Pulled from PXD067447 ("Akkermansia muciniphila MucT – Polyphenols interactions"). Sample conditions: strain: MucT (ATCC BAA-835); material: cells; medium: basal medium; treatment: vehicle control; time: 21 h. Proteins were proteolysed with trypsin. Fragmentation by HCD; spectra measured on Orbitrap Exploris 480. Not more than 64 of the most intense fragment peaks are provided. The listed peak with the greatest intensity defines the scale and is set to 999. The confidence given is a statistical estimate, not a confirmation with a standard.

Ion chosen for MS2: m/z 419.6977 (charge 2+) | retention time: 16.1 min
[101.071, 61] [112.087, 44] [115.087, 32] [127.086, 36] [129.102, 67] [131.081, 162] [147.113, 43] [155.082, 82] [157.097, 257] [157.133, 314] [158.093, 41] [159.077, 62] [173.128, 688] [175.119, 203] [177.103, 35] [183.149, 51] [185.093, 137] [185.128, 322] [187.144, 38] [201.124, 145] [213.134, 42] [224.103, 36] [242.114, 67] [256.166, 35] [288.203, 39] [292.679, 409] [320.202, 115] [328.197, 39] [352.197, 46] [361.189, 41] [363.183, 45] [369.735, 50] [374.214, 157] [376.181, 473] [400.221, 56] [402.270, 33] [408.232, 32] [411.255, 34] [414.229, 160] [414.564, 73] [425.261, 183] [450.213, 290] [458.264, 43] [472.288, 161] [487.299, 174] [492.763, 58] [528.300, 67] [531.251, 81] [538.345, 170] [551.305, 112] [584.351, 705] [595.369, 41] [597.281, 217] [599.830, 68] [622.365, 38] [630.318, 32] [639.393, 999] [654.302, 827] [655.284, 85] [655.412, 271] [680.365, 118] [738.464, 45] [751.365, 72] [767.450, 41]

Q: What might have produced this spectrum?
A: SPGFSGMR, 99%

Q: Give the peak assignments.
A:
- 112.087: Imm-R-NH3
- 157.097: a2
- 158.093: y1-NH3
- 175.119: y1
- 185.093: b2
- 224.103: b3-H2O
- 242.114: b3
- 363.183: y3
- 376.181: y7++
- 450.213: y4
- 597.281: y5
- 654.302: y6
- 751.365: y7
Probably co-isolated: ALAPLAQR, 2+, precursor 420.26. Ions: b2 185.128, b3 256.166, y3 374.214, y4 487.299, y5 584.351